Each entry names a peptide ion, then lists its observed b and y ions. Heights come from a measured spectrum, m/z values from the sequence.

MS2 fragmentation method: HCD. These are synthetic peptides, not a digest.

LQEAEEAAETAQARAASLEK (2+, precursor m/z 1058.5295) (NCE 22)
(242.150 22) b2
(276.155 20) y2
(389.239 15) y3
(476.271 31) y4
(700.315 22) b6
(771.352 16) b7
(773.397 25) y15^2+
(774.447 20) y7
(837.918 14) y16^2+
(842.389 22) b8
(845.484 17) y8
(873.437 56) y17^2+
(920.955 14) b18^2+
(937.958 62) y18^2+
(971.432 40) b9
(973.543 20) y9
(985.477 100) b19^2+
(1001.987 19) y19^2+
(1044.580 26) y10
(1145.627 60) y11
(1274.670 31) y12
(1342.612 21) b13
(1345.707 37) y13
(1416.744 47) y14
(1545.787 25) y15
(1640.787 46) b16
(1727.819 12) b17
(1840.904 22) b18
(1874.909 13) y18

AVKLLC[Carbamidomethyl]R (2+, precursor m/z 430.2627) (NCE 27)
(171.113 12) b2
(175.119 4) y1
(281.163 1) y4^2+
(299.208 3) b3
(335.150 7) y2
(345.210 100) y5^2+
(394.744 15) y6^2+
(412.292 10) b4
(448.234 37) y3
(525.376 1) b5
(561.318 64) y4
(685.407 1) b6
(689.413 48) y5
(788.481 1) y6

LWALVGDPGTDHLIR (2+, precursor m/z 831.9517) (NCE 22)
(175.119 7) y1
(288.203 2) y2
(300.171 12) b2
(371.208 31) b3
(484.292 24) b4
(538.346 8) y4
(583.360 27) b5
(590.309 3) y11^2+
(640.382 3) b6
(646.852 14) y12^2+
(682.370 27) y13^2+
(755.409 42) b7
(908.495 100) y8
(909.483 19) b9
(1023.522 11) y9
(1080.543 66) y10
(1179.612 26) y11
(1292.696 10) y12
(1363.733 9) y13
(1488.785 2) b14

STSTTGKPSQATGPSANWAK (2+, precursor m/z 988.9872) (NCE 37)
(147.113 26) y1
(189.087 38) b2
(218.150 40) y2
(276.119 4) b3
(404.229 33) y3
(478.214 5) b5
(518.272 32) y4
(535.236 4) b6
(589.309 17) y5
(609.299 4) y12^2+
(657.826 5) y13^2+
(663.331 11) b7
(676.341 6) y6
(721.873 6) y14^2+
(760.384 5) b8
(773.394 35) y7
(787.376 4) b17^2+
(830.416 52) y8
(847.416 4) b9
(931.463 39) y9
(975.474 6) b10
(1002.500 26) y10
(1046.511 7) b11
(1130.559 8) y11
(1147.559 11) b12
(1204.580 8) b13
(1217.591 13) y12
(1314.644 100) y13
(1442.739 8) y14
(1499.760 7) y15
(1573.745 7) b17

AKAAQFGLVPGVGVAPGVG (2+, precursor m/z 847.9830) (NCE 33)
(175.108 10) y2
(200.139 2) b2
(232.129 7) y3
(271.176 1) b3
(329.182 100) y4
(342.214 2) b4
(400.219 17) y5
(470.272 4) b5
(520.798 1) b11^2+
(570.332 1) b12^2+
(598.843 4) b13^2+
(617.341 5) b6
(648.377 1) b14^2+
(674.362 2) b7
(787.446 12) b8
(809.452 10) y10
(810.467 3) b18^2+
(886.515 39) b9
(908.520 1) y11
(983.567 1) b10
(1040.589 4) b11
(1139.657 5) b12
(1196.679 8) b13
(1295.747 5) b14
(1366.784 12) b15

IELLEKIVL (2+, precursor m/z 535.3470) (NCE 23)
(132.102 45) y1
(231.170 20) y2
(243.134 94) b2
(344.254 1) y3
(356.218 27) b3
(363.723 1) b6^2+
(414.284 12) y7^2+
(420.265 7) b7^2+
(469.302 7) b4
(469.800 16) b8^2+
(472.349 6) y4
(478.805 1) y8^2+
(601.392 24) y5
(714.476 38) y6
(726.440 12) b6
(827.560 100) y7
(839.524 51) b7
(938.592 49) b8
(956.603 20) y8

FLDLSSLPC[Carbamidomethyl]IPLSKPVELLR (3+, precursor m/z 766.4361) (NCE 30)
(175.119 7) y1
(261.160 25) b2
(376.187 58) b3
(401.287 4) y3
(489.271 6) b4
(632.903 5) y11^2+
(712.918 3) y12^2+
(726.451 18) y6
(761.445 100) y13^2+
(817.987 15) y14^2+
(854.546 4) y7
(861.503 20) y15^2+
(905.019 42) y16^2+
(941.578 8) y8
(961.561 13) y17^2+
(1019.074 33) y18^2+
(1054.662 3) y9
(1075.616 3) y19^2+
(1151.715 66) y10
(1264.799 3) y11
(1521.882 13) y13

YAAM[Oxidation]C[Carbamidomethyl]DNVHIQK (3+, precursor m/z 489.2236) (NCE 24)
(147.113 26) y1
(235.108 58) b2
(275.171 10) y2
(306.145 8) b3
(388.255 18) y3
(507.245 21) y8^2+
(525.314 24) y4
(580.763 34) y9^2+
(616.282 100) y10^2+
(651.800 43) y11^2+